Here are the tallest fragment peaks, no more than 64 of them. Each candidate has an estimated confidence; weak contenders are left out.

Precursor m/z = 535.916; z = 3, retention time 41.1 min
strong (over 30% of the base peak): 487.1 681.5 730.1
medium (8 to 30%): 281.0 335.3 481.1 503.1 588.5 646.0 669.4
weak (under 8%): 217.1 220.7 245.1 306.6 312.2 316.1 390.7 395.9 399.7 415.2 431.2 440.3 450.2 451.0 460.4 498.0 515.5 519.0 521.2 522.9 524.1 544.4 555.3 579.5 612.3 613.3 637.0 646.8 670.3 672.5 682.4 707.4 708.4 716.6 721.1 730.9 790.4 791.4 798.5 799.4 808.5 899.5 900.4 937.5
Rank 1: FPADLYTEGGDQHR (99%)
Chemical formula: C70H100N20O24
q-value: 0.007
Neutral mass: 1604.726 Da
Stretches of unproven order: L5-Y6, G10-D11, Q12-R14
Fragment assignments:
y13+++: 487.1
y12++: 681.5
y13++: 730.1
y11++: 646.0
y6+: 669.4
y10++: 588.5
y6++: 335.3
y13-H2O+++: 481.1
y12-H2O++: 672.5
b6+: 707.4
b7-H2O+: 790.4
y6+ isotope: 670.3
y8++: 450.2
y5+: 612.3
b8-H2O++: 460.4
y7+: 798.5
a2+: 217.1
y8+: 899.5
y9-H2O++: 522.9
b2+: 245.1
y3+: 440.3
b7-H2O+ isotope: 791.4
y7++: 399.7
b7+: 808.5
y7+ isotope: 799.4
y8+ isotope: 900.4
b6+ isotope: 708.4
y5+ isotope: 613.3

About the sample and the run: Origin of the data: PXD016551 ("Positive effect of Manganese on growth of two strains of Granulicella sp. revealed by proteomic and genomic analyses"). Sample species: Granulicella sp. The study tests how manganese, the trace element that best enhanced growth, changes the cytosolic proteome of two Acidobacteria strains (Granulicella sp. 5B5 and WH15) isolated from decaying wood. Cultures grown in PSYL5 medium with MnCl2 or without trace elements were harvested at day 4 in triplicate, and protein lanes were cut into gel slices for LC-MS/MS. Conditions of this sample: strain: 5B5; genome: CP046444; material: cells (cytosolic protein extract); time: day 4 of growth; medium: PSYL5 medium. The digesting enzyme was trypsin. Fragmentation by CID; spectra measured on LTQ Orbitrap Velos. Expect fragment mass errors of up to 0.5 m/z.